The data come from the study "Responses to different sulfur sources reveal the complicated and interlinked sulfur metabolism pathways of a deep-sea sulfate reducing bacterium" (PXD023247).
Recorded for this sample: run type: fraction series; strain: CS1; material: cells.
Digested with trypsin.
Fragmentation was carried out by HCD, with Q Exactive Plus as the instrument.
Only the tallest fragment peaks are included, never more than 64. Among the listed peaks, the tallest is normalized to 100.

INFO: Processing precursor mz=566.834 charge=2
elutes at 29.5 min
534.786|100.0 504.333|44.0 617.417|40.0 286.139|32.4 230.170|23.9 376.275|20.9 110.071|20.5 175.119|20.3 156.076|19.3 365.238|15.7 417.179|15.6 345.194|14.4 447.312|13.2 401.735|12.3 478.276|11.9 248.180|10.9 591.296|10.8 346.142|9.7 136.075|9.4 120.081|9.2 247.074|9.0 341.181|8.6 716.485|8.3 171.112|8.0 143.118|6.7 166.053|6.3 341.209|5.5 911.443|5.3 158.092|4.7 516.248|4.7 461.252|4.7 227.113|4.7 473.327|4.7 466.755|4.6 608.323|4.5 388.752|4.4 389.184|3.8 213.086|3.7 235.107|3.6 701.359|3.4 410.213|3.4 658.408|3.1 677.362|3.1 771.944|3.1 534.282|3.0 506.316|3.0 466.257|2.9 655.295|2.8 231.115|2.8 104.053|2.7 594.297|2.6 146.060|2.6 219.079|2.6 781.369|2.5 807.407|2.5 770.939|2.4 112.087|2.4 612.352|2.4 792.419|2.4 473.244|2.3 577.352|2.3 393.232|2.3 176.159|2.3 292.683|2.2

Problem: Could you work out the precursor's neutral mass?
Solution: Neutral mass: 1131.653 Da; formula: (m/z − 1.00728) × 2.

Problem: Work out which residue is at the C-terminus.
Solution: K (lysine).

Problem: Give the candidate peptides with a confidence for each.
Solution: AVDMVIGAK[TMT6plex] - 99%

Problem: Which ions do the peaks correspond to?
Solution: Imm-M at 104.05 | a2 at 143.12 | b2 at 171.11 | whole tag at 230.17 | b3 at 286.14 | internal VDM at 346.14 | y1 at 376.28 | a4 at 389.18 | b4 at 417.18 | y2 at 447.31 | y3 at 504.33 | b5 at 516.25 | y4 at 617.42 | y5 at 716.49

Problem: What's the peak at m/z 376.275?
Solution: m/z 376.275 is y1: the last residue (K), charge 1+.